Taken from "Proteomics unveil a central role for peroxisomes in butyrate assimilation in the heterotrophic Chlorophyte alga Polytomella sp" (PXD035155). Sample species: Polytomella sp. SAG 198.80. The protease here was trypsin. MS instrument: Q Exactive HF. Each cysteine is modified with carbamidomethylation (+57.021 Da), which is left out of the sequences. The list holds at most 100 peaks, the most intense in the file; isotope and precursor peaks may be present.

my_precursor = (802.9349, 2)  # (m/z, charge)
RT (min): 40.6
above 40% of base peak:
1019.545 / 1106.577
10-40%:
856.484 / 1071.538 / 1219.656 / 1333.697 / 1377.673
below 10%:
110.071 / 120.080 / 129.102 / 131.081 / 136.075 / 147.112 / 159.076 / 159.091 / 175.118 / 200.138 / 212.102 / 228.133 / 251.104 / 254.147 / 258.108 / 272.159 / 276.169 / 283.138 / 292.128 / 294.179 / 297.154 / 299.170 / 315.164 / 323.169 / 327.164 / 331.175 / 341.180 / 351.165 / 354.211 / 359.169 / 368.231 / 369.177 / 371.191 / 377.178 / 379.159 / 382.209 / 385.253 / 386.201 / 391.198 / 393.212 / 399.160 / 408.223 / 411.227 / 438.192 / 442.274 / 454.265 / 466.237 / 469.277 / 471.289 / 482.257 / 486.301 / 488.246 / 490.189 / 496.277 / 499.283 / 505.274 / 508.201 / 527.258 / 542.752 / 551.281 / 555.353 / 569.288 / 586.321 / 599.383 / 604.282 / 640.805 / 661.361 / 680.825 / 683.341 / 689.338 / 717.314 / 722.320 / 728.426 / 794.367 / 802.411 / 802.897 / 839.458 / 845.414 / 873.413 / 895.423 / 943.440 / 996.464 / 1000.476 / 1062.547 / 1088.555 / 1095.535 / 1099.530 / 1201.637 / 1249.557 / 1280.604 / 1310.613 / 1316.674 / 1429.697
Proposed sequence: SALNLSYQELTPLR (firm)
Modified residues: none | Elemental formula: C71H117N19O23 | Theoretical neutral mass: 1603.8570 Da | Precursor mass error: -1.1 ppm | Matched intensity: 65% | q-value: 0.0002 | From protein: leucine--tRNA ligase (PPAR00522_LOCUS6220, A0A7S0UUZ6) | Residues: 338-351 | Neutral mass: 1603.855 Da
Peak annotations: 175.12 (y1); 385.25 (y3); 486.30 (y4); 599.38 (y5); 728.43 (y6); 856.48 (y7); 1019.55 (y8); 1106.58 (y9); 1219.66 (y10); 1333.70 (y11); 159.08 (b2); 272.16 (b3); 386.20 (b4); 499.28 (b5); 586.32 (b6); 469.28 (y4-NH3); 839.46 (y7-NH3); 1316.67 (y11-NH3); 254.15 (b3-H2O); 369.18 (b4-NH3); 482.26 (b5-NH3); 569.29 (b6-NH3); 131.08 (a2); 471.29 (a5); 200.14 (int LN-CO); 228.13 (int LN); 258.11 (int QE); 292.13 (int YQ); 297.15 (int NLS-H2O); 299.17 (int ALN); 315.16 (int NLS); 371.19 (int QEL); 379.16 (int SYQ); 508.20 (int SYQE); 136.08 (Imm-Y)